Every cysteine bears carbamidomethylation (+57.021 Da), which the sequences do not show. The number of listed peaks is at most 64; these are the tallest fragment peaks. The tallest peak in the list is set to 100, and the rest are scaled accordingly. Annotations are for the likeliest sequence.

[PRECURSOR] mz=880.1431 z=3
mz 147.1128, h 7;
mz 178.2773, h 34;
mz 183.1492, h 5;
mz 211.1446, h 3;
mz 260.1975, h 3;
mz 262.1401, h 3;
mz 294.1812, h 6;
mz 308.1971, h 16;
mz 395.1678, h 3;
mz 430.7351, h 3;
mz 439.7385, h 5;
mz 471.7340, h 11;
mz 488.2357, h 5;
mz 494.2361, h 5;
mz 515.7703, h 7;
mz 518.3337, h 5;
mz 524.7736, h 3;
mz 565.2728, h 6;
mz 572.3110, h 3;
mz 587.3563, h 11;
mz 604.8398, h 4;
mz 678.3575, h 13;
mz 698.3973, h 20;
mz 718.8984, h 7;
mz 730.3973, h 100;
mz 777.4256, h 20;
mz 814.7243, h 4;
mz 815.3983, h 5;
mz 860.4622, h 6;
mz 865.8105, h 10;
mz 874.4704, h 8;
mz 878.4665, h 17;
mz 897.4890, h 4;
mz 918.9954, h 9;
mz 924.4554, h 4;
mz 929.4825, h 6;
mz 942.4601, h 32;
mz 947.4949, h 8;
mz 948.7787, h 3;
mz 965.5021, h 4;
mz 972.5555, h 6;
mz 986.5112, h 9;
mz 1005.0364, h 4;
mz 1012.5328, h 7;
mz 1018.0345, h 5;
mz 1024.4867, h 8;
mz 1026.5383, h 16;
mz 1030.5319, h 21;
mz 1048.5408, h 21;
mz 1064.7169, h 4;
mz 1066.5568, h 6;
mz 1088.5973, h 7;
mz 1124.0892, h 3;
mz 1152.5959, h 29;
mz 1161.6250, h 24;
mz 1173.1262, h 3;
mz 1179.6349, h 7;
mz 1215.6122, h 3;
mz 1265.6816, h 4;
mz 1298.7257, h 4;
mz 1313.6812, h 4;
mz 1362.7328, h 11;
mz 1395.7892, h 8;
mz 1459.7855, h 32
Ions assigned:
y1 +K: 147.1128
y2 +D: 262.1401
y4 +PE: 488.2357
y8: 942.4601
y8 2+: 471.7340
y10 +PL: 1152.5959
y11 +L: 1265.6816
y12 +P: 1362.7328
y13 +P: 1459.7855
y13 2+: 730.3973
b3 +EQH: 395.1678
b4 +V: 494.2361
b5 +A: 565.2728
b6 +L: 678.3575
b7 +V: 777.4256
b8 +T: 878.4665
b8 2+: 439.7385
b9 +S: 965.5021
b10 +T: 1066.5568
b11 +L: 1179.6349
y8-H2O: 924.4554
y10-CH4SO: 1088.5973
y13-CH4SO: 1395.7892
y13-CH4SO 2+: 698.3973
b8-H2O: 860.4622
b8-H2O 2+: 430.7351
b9-H2O: 947.4949
b10-H2O: 1048.5408
b10-H2O 2+: 524.7736
b11-H2O: 1161.6250
parent-NH3 3+: 874.4704
internal LP-CO: 183.1492
internal LP: 211.1446
internal LPP: 308.1971
internal PPLPL: 518.3337
Candidate: EQHVALVTSTLPPLPLPPM(+15.99)LPEDK [99%]
Mods: oxidation on M19 | Monoisotopic mass: 2637.4088 Da | Precursor mass error: -0.5 ppm | Observed mass: 2637.407 Da | Residues whose order the peaks leave open: E1-H3, P15-L16, P17-L20, P21-E22

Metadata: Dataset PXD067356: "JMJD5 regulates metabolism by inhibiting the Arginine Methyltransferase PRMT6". Organisms in this study: Homo sapiens and Mus musculus. Sample details: genotype: JMJD5 catalytically dead mutant. Protein cleavage by trypsin. Tandem mass spectra were obtained on Orbitrap Fusion Lumos by means of HCD fragmentation.